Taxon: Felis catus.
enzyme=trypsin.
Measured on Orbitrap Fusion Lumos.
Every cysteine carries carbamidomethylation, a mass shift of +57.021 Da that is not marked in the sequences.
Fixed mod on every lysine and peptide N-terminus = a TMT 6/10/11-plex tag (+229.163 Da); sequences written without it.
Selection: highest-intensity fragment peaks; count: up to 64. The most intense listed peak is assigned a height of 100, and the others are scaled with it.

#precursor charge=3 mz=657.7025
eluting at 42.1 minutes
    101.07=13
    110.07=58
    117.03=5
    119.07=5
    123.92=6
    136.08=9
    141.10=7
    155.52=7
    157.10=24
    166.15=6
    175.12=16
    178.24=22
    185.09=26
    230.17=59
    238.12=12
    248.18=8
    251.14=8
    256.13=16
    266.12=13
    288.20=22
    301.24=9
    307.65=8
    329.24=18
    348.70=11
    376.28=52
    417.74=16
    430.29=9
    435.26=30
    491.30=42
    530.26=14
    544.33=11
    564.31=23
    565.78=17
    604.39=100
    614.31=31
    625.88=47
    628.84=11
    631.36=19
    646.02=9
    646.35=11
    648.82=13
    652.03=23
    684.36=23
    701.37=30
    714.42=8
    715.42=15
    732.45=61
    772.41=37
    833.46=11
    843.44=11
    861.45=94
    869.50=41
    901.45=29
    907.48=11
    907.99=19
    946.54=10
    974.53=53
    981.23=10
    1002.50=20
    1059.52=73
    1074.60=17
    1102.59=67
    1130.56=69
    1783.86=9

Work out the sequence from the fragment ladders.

Charge 3+ and m/z 657.7025 put the neutral mass of the precursor at 1970.086 Da.

y series from the C-terminal end, starting value H2O + H+ (19.018):
y1 376.28: +357.26 = K(+229.16)
y2 491.30: +115.02 = D
y3 604.39: +113.09 = L/I
y4 732.45: +128.06 = Q
y5 869.50: +137.05 = H
Remainder from the last y ion to MH+: 1101.59 = an unread stretch

b ladder, starting at 1.007 for a proton, read from the N-terminus:
b1 329.24: +328.23 = V with the terminal +229.16
b2 430.29: +101.05 = T
b3 544.33: +114.04 = N
b4 631.36: +87.03 = S
b6 861.45: +230.09 = maybe E + T, or M + V; order not shown
b7 974.53: +113.08 = L/I
b8 1102.59: +128.06 = Q

Together the steps give VTNS{230.09}LQHQLDK, with each open stretch written as its mass. Leu and Ile weigh the same, so both are written L.

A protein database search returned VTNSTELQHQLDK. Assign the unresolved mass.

TE accounts for the 230.09 gap (calc. 230.090).
The whole peptide comes to 1970.084 Da, against 1970.086 measured.

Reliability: almost certain, 99%
What each peak is: 604.39 is y3+, 861.45 is b6+, 1102.59 is b8+, 732.45 is y4+, 230.17 is whole tag, 110.07 is immonium H, 974.53 is b7+, 376.28 is y1+, 491.30 is y2+, 869.50 is y5+, 435.26 is y5++, 684.36 is b10++, 652.03 is precursor-NH3+++, 631.36 is b4+, 329.24 is b1+, 1074.60 is a8+, 715.42 is y4-NH3+, 266.12 is int. QH, 101.07 is immonium Q, 843.44 is b6-H2O+, 544.33 is b3+, 833.46 is a6+, 946.54 is a7+, 301.24 is a1+, 430.29 is b2+